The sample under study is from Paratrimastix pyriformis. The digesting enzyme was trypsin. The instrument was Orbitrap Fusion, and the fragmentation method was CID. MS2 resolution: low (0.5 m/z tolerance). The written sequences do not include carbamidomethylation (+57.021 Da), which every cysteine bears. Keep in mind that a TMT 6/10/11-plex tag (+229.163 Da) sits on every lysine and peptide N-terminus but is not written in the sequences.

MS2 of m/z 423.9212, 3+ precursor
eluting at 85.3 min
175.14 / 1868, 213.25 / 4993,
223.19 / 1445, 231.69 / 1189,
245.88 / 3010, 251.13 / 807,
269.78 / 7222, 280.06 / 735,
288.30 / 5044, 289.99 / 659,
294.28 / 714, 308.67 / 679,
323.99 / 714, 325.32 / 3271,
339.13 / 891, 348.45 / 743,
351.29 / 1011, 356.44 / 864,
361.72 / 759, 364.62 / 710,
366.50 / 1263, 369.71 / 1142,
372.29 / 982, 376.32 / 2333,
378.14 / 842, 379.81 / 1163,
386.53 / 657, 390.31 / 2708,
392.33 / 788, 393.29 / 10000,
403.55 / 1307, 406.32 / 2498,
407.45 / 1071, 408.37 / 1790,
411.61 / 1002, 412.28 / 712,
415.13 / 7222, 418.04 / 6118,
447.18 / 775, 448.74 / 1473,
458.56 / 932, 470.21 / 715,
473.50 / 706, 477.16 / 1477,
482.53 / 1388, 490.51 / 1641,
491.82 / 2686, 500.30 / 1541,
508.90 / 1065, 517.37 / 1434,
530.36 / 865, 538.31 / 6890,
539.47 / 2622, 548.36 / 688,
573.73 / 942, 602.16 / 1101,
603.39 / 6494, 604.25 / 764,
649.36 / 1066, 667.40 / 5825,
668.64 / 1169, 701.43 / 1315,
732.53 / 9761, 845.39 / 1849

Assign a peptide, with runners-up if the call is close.
YPLELHIR 99%

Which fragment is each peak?
175.14 is y1; 288.30 is y2; 213.25 is y3++; 538.31 is y4; 269.78 is y4++; 667.40 is y5; 393.29 is b1; 603.39 is b3; 732.53 is b4; 845.39 is b5; 491.82 is b6++; 548.36 is b7++; 418.04 is parent-H2O+++; 539.47 is y4 M+1; 604.25 is b3 M+1

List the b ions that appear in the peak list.
b1, b3, b4, b5, b6 and b7.

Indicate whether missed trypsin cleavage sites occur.
None were missed.

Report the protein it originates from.
Uncharacterized protein (PAPYR_5932, A0ABQ8UHV0), residues 59 to 66.

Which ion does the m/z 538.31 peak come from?
The peak at m/z 538.31 is assigned to y4, which represents the last 4 residues (LHIR), charge 1+.